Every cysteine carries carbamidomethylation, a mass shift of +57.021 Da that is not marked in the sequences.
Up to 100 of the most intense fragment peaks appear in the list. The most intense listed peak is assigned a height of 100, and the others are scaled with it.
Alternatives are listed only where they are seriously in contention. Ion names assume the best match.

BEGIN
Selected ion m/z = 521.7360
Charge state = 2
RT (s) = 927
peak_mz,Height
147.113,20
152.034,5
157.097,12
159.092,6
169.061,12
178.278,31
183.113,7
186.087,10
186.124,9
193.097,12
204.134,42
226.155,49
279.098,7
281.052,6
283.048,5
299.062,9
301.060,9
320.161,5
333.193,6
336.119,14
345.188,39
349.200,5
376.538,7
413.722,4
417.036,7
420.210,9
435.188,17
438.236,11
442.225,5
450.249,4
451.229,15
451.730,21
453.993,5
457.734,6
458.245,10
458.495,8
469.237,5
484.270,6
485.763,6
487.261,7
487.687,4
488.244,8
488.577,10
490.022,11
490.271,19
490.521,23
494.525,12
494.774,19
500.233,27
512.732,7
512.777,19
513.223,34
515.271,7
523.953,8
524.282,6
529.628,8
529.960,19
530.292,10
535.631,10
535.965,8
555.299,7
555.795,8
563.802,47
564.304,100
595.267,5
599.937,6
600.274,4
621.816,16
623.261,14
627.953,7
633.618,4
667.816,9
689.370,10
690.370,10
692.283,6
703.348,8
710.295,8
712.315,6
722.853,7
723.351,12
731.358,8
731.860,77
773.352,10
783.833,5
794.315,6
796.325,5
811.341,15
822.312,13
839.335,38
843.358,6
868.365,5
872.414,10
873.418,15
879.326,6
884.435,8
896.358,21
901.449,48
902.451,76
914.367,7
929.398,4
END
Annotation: 147.113 y1, 186.124 y2-H2O, 204.134 y2, 420.210 y4, 512.732 prec-H2O 2+, 513.223 prec-NH3 2+, 595.267 a4, 623.261 b4, 692.283 b5-H2O, 710.295 b5, 712.315 y6, 811.341 a6, 822.312 b6-NH3, 839.335 b6, 843.358 y7, 868.365 a7, 879.326 b7-NH3, 896.358 b7
Candidate: [Carbamyl]-RMYESEGK (probable, 85%)
Elemental formula: C42H67N13O16S; Monoisotopic mass: 1041.4549 Da; Precursor mass error: +2.4 ppm; Backbone bonds with an ion: 6 of 7; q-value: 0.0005; Neutral mass: 1041.457 Da; Order taken from the database: Y3-E4

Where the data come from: The study covers Homo sapiens and Mus musculus. The sample: genotype: JMJD5 wild type. Proteolysis: trypsin. The peptide ions were fragmented by HCD; the mass spectrometer was Orbitrap Fusion Lumos.